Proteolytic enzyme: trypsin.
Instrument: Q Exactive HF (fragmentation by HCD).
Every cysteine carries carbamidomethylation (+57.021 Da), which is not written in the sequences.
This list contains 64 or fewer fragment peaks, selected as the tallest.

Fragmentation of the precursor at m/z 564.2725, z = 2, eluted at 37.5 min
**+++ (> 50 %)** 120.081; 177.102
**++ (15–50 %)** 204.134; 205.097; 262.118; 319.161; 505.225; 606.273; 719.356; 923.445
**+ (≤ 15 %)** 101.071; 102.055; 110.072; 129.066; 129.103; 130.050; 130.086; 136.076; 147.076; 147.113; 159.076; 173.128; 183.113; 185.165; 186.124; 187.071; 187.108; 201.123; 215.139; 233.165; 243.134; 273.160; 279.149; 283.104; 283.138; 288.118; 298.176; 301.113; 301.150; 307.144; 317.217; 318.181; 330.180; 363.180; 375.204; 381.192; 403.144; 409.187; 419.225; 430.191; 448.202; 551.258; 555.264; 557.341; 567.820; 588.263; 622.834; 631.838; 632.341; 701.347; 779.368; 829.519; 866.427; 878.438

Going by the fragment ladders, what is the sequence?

With m/z 564.2725 and charge 2+, the precursor has a neutral mass of 1126.530 Da.

From a start of water plus a proton (19.018), the y ions read from the C-terminal end:
y1 147.113: +128.095 = K
y2 204.134: +57.021 = G
y3 319.161: +115.027 = D
y4 448.202: +129.041 = E
y5 505.225: +57.023 = G
y6 606.273: +101.048 = T
y7 719.356: +113.083 = L/I
y8 866.427: +147.071 = F
y9 923.445: +57.018 = G
Last y -> MH+ (whole peptide): 204.09 = possibly F + G (order not shown)

b-ion series, N-terminus onward, starting at 1.007 (a proton):
b2 205.097: +204.090 = possibly F + G (order not shown)
b3 262.118: +57.021 = G
b4 409.187: +147.069 = F

Putting the steps together: [gap 204.090]GFLTGEDGK. This is not a full sequence. Mass does not tell L from I, so L stands for either.

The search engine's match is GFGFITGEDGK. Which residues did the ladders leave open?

204.090: GF, 204.090 by calculation
Total: 1126.529 Da calculated, 1126.530 Da from the precursor.

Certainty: almost certain
Peak labels: 147.113 = y1, 204.134 = y2, 319.161 = y3, 448.202 = y4, 505.225 = y5, 606.273 = y6, 719.356 = y7, 866.427 = y8, 923.445 = y9, 205.097 = b2, 262.118 = b3, 409.187 = b4, 129.103 = y1-H2O, 130.086 = y1-NH3, 186.124 = y2-H2O, 187.108 = y2-NH3, 301.150 = y3-H2O, 430.191 = y4-H2O, 588.263 = y6-H2O, 701.347 = y7-H2O, 177.102 = a2, 381.192 = a4, 555.264 = precursor-H2O++, 159.076 = int. TG, 187.071 = int. GE, 215.139 = int. IT, 288.118 = int. TGE, 318.181 = int. GFI, 403.144 = int. TGED, 419.225 = int. GFIT, 102.055 = Imm-E, 120.081 = Imm-F